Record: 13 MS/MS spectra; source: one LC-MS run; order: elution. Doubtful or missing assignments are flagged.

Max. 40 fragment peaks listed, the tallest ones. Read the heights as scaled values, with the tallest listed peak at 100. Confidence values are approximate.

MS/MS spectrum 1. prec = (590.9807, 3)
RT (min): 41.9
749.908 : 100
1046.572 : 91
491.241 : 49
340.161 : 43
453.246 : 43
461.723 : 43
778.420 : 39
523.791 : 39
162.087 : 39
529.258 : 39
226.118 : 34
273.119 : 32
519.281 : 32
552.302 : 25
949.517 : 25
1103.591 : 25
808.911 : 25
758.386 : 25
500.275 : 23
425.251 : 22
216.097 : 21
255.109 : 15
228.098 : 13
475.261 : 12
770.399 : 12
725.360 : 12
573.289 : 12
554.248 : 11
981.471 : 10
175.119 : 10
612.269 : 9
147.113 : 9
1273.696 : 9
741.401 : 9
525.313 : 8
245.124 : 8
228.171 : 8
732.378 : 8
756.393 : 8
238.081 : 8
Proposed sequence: (+57.02)-SQPQNLPPQQAHQLK [more likely than not]
Fragment assignments: 749.908 [y13²⁺] | 1046.572 [y9] | 340.161 [PQN internal] | 453.246 [PQNL internal] | 523.791 [y9²⁺] | 273.119 [b2] | 949.517 [y8] | 500.275 [y13³⁺] | 255.109 [b2-H2O] | 475.261 [y8²⁺] | 725.360 [b6] | 612.269 [b5] | 147.113 [y1] | 1273.696 [y11] | 741.401 [y13-NH3²⁺] | 525.313 [y4] | 245.124 [a2]

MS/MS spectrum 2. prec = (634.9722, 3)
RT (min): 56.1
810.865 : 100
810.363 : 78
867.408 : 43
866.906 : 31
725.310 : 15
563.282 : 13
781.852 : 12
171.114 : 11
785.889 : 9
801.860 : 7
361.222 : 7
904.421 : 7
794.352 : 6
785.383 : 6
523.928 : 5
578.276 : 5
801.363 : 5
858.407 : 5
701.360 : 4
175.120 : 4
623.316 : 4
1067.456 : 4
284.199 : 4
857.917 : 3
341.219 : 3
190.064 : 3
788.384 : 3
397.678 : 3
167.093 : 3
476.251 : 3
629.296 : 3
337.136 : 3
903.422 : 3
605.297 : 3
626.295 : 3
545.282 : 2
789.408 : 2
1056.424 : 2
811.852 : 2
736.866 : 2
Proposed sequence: GLIGISH(+57.02)TGSEC(+57.02)ASDVSR [about even]; GLIGISHTGSE(+57.02)C(+57.02)ASDVSR [less likely]
Positional isomers that this scan does not fully resolve.
Fragment assignments under the best match: 810.865 [y15²⁺ isotope] | 810.363 [y15²⁺] | 867.408 [y16²⁺ isotope] | 866.906 [y16²⁺] | 725.310 [y13²⁺] | 563.282 [y5] | 781.852 [y14²⁺] | 171.114 [b2] | 801.860 [y15-H2O²⁺ isotope] | 361.222 [y3] | 794.352 [y7] | 578.276 [y16³⁺] | 801.363 [y15-H2O²⁺] | 175.120 [y1] | 1067.456 [y10] | 284.199 [b3] | 341.219 [b4] | 397.678 [y7²⁺] | 476.251 [y4] | 629.296 [precursor-NH3³⁺] | 626.295 [b12-H2O²⁺]

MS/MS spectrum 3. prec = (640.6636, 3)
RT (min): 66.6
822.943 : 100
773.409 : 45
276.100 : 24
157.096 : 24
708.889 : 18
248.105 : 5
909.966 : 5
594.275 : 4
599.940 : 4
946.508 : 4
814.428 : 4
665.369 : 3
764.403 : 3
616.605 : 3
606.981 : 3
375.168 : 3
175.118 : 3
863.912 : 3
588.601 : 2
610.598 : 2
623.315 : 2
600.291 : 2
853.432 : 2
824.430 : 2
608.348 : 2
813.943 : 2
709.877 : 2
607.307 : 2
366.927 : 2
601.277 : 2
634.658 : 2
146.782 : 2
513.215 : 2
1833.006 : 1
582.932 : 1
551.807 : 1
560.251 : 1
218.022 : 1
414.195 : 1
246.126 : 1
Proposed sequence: unidentified

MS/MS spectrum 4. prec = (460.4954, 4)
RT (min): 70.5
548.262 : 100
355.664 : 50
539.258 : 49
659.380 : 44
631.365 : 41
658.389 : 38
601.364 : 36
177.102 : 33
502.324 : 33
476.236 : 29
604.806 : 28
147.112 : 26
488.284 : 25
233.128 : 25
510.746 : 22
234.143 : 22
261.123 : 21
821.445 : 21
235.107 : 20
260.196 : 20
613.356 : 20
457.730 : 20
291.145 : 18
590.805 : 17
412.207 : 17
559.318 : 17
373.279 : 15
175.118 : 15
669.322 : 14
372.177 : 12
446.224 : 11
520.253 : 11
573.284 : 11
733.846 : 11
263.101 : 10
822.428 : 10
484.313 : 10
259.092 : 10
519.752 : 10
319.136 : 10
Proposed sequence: ERTEH(+57.02)IQSGLEELIK [about even]; E(+57.02)RTEHIQSGLEELIK [less likely]; ERTE(+57.02)HIQSGLEELIK [less likely]
Positional isomers that this scan does not fully resolve.
Fragment assignments under the best match: 548.262 [b9²⁺] | 355.664 [b5²⁺] | 539.258 [b9-H2O²⁺] | 631.365 [y5] | 502.324 [y4] | 476.236 [b7²⁺] | 604.806 [b10²⁺] | 147.112 [y1] | 510.746 [b8-H2O²⁺] | 260.196 [y2] | 613.356 [y5-H2O] | 412.207 [b6²⁺] | 373.279 [y3] | 669.322 [b11²⁺] | 372.177 [LEE internal] | 520.253 [b8²⁺ isotope] | 733.846 [b12²⁺] | 484.313 [y4-H2O] | 259.092 [EE internal] | 519.752 [b8²⁺]

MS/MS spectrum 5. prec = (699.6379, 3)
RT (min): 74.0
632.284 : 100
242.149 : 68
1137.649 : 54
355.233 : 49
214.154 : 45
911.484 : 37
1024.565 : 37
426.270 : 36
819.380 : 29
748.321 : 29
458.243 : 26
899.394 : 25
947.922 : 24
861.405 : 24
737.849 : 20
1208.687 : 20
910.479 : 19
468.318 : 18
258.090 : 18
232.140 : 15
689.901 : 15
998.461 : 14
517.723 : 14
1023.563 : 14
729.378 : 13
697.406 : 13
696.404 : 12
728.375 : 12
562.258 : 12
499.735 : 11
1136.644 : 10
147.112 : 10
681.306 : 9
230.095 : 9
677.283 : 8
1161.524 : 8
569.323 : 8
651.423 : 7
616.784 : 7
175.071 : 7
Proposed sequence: SDPC(+57.02)YIEAYHLADTNDGR [almost certain]
Share of listed intensity explained: 38%; Cleavages seen: 13 of 17; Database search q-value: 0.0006
Fragment assignments: 632.284 [y16³⁺] | 819.380 [y14²⁺] | 748.321 [y7] | 899.394 [y15²⁺] | 947.922 [y16²⁺] | 861.405 [y8] | 737.849 [y13²⁺] | 232.140 [y2] | 998.461 [y9] | 562.258 [y5] | 499.735 [y9²⁺] | 681.306 [y12²⁺] | 677.283 [y6] | 1161.524 [y10] | 616.784 [y11²⁺] | 175.071 [a2]

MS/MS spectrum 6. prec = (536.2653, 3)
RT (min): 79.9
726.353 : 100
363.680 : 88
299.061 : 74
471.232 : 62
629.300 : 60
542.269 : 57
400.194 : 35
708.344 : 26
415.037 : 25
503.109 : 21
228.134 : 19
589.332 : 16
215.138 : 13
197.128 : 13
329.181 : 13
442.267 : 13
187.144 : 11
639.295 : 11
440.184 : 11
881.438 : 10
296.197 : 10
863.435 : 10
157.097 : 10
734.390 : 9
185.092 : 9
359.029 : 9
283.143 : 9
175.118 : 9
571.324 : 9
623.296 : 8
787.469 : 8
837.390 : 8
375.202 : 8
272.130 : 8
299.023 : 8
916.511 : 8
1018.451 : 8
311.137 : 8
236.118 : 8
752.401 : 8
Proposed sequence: LTVQFYEPSAAQD(-18.01)R [highly likely]
Share of listed intensity explained: 79%; Cleavages seen: 10 of 13; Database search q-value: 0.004
Fragment assignments: 726.353 [y7] | 363.680 [y7²⁺] | 471.232 [y4] | 629.300 [y6] | 542.269 [y5] | 400.194 [y3] | 708.344 [y7-H2O] | 228.134 [VQ internal] | 589.332 [b5] | 215.138 [b2] | 197.128 [b2-H2O] | 329.181 [TVQ internal] | 442.267 [b4] | 187.144 [a2] | 440.184 [FYE internal] | 881.438 [b7] | 296.197 [b3-H2O] | 863.435 [b7-H2O] | 157.097 [PS-CO internal] | 734.390 [b6-H2O] | 185.092 [PS internal] | 283.143 [FY-CO internal] | 175.118 [y1] | 571.324 [b5-H2O] | 837.390 [y8-H2O] | 375.202 [VQF internal] | 1018.451 [y9] | 311.137 [FY internal] | 236.118 [y4²⁺] | 752.401 [b6]

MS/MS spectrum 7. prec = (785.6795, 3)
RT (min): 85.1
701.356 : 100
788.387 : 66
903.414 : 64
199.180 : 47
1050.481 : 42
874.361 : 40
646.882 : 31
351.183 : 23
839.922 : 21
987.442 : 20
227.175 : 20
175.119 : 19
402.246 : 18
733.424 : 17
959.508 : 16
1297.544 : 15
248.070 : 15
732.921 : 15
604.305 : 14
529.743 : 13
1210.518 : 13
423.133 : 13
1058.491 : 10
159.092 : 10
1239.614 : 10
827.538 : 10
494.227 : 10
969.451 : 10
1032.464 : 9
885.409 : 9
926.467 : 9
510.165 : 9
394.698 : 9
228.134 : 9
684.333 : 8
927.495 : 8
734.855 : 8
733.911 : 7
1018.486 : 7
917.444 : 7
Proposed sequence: LISD(-18.01)C(+57.02)SSEIASC(+57.02)FDSPSDNLR [less likely]; LISDC(+57.02)SS(-18.01)EIASC(+57.02)FDSPSDNLR [less likely]; LISDC(+57.02)S(-18.01)SEIASC(+57.02)FDSPSDNLR [less likely]; LIS(-18.01)DC(+57.02)SSEIASC(+57.02)FDSPSDNLR [less likely]
Positional isomers that this scan does not fully resolve.
Fragment assignments under the best match: 701.356 [y6] | 788.387 [y7] | 903.414 [y8] | 199.180 [a2] | 1050.481 [y9] | 874.361 [b8] | 351.183 [y6²⁺] | 987.442 [b9] | 227.175 [b2] | 175.119 [y1] | 402.246 [y3] | 1297.544 [y11] | 248.070 [C(+57.02)S internal] | 604.305 [y5] | 1210.518 [y10] | 423.133 [C(+57.02)FD internal] | 1058.491 [b10] | 1032.464 [y9-H2O] | 885.409 [y8-H2O] | 510.165 [SC(+57.02)FD internal] | 394.698 [y7²⁺] | 228.134 [NL internal] | 684.333 [y6-NH3]

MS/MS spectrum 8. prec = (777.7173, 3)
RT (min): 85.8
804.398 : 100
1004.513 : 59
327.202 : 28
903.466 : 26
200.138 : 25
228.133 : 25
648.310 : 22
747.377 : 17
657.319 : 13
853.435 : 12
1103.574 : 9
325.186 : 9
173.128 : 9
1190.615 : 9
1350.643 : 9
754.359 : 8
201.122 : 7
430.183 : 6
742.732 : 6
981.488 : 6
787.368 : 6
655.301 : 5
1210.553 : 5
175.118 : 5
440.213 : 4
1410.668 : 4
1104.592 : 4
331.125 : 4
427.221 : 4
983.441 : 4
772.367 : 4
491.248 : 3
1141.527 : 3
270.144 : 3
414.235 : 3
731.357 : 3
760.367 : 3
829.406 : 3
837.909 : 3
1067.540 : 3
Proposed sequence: NLVSQDPVQC(+57.02)SVTVGVS(-18.01)QFER [about even]; NLVSQDPVQC(+57.02)SVTVGVSQFE(-18.01)R [about even]
Positional isomers that this scan does not fully resolve.
Fragment assignments under the best match: 804.398 [y7] | 1004.513 [y9] | 327.202 [b3] | 903.466 [y8] | 200.138 [a2] | 228.133 [b2] | 648.310 [y5] | 747.377 [y6] | 657.319 [b6] | 853.435 [b8] | 1103.574 [y10] | 325.186 [PVQ internal] | 173.128 [VT-CO internal] | 1190.615 [y11] | 1350.643 [y12] | 201.122 [VT internal] | 981.488 [b9] | 787.368 [y7-NH3] | 1210.553 [b11-H2O] | 175.118 [y1] | 440.213 [QDPV internal] | 1410.668 [b13-H2O] | 331.125 [SQD internal] | 1141.527 [b10] | 414.235 [b4] | 829.406 [y15-NH3²⁺] | 837.909 [y15²⁺]

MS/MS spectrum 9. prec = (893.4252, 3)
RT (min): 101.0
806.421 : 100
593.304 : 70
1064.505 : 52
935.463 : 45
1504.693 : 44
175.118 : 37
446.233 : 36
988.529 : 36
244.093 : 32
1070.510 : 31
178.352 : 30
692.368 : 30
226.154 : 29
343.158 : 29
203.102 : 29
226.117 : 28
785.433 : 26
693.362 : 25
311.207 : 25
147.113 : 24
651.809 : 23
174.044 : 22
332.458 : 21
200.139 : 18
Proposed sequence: VNEFIAGVGTDAPDVEEENVFSRPS [highly likely]
Share of listed intensity explained: 60%; Cleavages seen: 10 of 24; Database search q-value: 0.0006
Fragment assignments: 806.421 [y7] | 593.304 [y5] | 1064.505 [y9] | 935.463 [y8] | 1504.693 [y13] | 446.233 [y4] | 988.529 [b10] | 244.093 [NE internal] | 692.368 [y6] | 343.158 [b3] | 203.102 [y2]

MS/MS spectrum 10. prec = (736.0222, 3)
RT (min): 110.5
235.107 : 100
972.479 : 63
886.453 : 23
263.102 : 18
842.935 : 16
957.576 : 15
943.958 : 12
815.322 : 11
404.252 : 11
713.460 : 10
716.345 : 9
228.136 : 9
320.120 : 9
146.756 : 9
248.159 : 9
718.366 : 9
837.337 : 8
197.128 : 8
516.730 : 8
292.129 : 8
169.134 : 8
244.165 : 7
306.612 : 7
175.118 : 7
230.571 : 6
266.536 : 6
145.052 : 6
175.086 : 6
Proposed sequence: DFGDSGFDVH(+57.02)DPFPVLGVTK [less likely]
Fragment assignments: 235.107 [a2] | 972.479 [y18²⁺] | 886.453 [y16²⁺] | 263.102 [b2] | 842.935 [y15²⁺] | 957.576 [y9] | 943.958 [y17²⁺] | 404.252 [y4] | 713.460 [y7] | 320.120 [b3] | 248.159 [y2] | 197.128 [PV internal] | 292.129 [a3] | 169.134 [PV-CO internal]

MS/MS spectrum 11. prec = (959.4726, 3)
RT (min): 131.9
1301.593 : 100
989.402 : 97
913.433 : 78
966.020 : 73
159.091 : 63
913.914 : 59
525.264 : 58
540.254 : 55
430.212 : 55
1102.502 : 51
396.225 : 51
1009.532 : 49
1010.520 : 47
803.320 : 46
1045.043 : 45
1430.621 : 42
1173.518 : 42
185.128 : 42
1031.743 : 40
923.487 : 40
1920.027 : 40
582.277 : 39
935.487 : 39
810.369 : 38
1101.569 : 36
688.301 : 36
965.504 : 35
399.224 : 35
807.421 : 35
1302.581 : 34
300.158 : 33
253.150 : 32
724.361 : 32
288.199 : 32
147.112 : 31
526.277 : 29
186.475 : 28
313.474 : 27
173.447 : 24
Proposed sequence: ALVDLPAGWQPGIQEGAALWDEEWD(-18.01)K [highly likely]
Share of listed intensity explained: 52%; Cleavages seen: 13 of 25; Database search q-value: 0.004
Fragment assignments: 1301.593 [y11] | 989.402 [y7] | 913.433 [y16²⁺] | 159.091 [immonium W] | 525.264 [PGIQE internal] | 540.254 [PAGWQ internal] | 430.212 [y3] | 1102.502 [y8] | 396.225 [QPGI internal] | 803.320 [y6] | 1430.621 [y12] | 1173.518 [y9] | 185.128 [b2] | 923.487 [b9] | 688.301 [y5] | 399.224 [b4] | 147.112 [y1]

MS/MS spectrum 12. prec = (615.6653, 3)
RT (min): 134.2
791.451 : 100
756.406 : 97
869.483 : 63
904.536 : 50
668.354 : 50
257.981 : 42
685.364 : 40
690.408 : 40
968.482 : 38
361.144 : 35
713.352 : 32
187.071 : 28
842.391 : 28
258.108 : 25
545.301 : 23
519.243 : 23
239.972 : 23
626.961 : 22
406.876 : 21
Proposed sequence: ADAAGEVVEVLTESLTLK [highly likely]
Share of listed intensity explained: 39%; Cleavages seen: 7 of 17; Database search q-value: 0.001
Fragment assignments: 791.451 [y7] | 904.536 [y8] | 690.408 [y6] | 713.352 [b8] | 187.071 [b2] | 842.391 [b9] | 258.108 [b3]

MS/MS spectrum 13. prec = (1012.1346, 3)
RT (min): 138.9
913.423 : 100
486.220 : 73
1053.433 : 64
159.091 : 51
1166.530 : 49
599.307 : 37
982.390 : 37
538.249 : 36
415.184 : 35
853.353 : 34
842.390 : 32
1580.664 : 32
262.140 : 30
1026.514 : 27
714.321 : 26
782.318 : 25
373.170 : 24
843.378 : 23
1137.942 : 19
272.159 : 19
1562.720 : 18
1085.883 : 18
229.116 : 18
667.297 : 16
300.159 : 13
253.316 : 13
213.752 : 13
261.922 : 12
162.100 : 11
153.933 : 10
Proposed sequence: (+57.02)-IEDAIDQAIEWLDGNQLAEADEFEDK [more likely than not]
Fragment assignments: 913.423 [b8] | 486.220 [b4] | 1053.433 [y9] | 159.091 [immonium W] | 1166.530 [y10] | 599.307 [b5] | 982.390 [y8] | 538.249 [y4] | 415.184 [b3] | 853.353 [y7] | 842.390 [b7] | 1580.664 [y14] | 262.140 [y2] | 1026.514 [b9] | 714.321 [b6] | 782.318 [y6] | 373.170 [y3-H2O] | 272.159 [a2] | 229.116 [ID internal] | 667.297 [y5] | 300.159 [b2]

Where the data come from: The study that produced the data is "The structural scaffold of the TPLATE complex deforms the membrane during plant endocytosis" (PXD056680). This sample is of Arabidopsis thaliana origin. Enzymatic digestion was performed using trypsin.